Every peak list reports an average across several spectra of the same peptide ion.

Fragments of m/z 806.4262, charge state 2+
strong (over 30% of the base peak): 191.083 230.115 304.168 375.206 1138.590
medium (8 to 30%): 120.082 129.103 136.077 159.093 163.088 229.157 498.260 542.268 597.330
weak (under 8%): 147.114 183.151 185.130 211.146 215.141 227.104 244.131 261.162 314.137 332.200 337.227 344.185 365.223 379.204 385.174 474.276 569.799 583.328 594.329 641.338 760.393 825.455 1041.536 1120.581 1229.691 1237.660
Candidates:
- (carb)-FLAVPSEALVYTMK (0.99)
PTMs: carbamylation on the N-terminus
Chemical formula: C75H118N16O21S
Intensity explained: 77%
Peak labels: F immonium = 120.082, y_1-H2O = 129.103, Y immonium = 136.077, y_1 = 147.114, a_1 = 163.088, internal LA = 185.130, b_1 = 191.083, b_2 = 304.168, internal PSE = 314.137, b_3 = 375.206, y_3 = 379.204, internal PSEA = 385.174, b_4 = 474.276, internal PSEAL = 498.260, y_4 = 542.268, y_10²⁺ = 569.799, internal PSEALV = 597.330, y_5 = 641.338, y_7 = 825.455, y_9 = 1041.536, y_10-H2O = 1120.581, y_10 = 1138.590, y_11 = 1237.660

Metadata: The sample derives from Escherichia coli. Method used for fragmentation: HCD.